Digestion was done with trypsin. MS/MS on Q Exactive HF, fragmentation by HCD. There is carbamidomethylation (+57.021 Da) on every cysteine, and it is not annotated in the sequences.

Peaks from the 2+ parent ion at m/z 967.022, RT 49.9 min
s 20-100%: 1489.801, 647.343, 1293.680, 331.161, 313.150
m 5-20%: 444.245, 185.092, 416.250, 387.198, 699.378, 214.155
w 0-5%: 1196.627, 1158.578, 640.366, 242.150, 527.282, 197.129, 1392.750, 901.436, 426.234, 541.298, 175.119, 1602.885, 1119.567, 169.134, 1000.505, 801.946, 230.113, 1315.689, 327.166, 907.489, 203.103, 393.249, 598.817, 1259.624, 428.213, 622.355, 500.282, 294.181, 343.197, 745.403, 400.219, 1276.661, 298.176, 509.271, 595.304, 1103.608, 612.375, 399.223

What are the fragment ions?
PV-CO internal (169.134); y1 (175.119); b2-H2O (185.092); PV internal (197.129); b2 (203.103); QI-CO internal (214.155); TQ internal (230.113); QI internal (242.150); PVP internal (294.181); b3-H2O (313.150); b3 (331.161); TQI internal (343.197); y3 (387.198); VPPV internal (393.249); a4 (416.250); b4-H2O (426.234); DQAL internal (428.213); b4 (444.245); y4 (500.282); b5 (541.298); PPVVSD internal (595.304); y11^2 (598.817); a6 (612.375); b6-H2O (622.355); b6 (640.366); y12^2 (647.343); y6 (699.378); y14^2 (745.403); y15^2 (801.946); y8 (901.436); y17-H2O^2 (907.489); y9 (1000.505); y11 (1196.627); y12-NH3 (1276.661); y12 (1293.680); y13 (1392.750); y14 (1489.801); y15 (1602.885)

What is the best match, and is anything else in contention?
TTQIPVPPVVSDQALPDR (0.99)

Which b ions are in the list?
b2, b3, b4, b5 and b6.

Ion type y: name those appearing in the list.
y1, y3, y4, y6, y8, y9, y11, y12, y13, y14 and y15.

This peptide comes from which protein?
GMP synthase [glutamine-hydrolyzing] (guaA, P49057), residues 2 to 19.

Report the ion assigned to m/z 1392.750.
That's y13 at m/z 1392.750, in other words the last 13 residues (VPPVVSDQALPDR), charge 1+.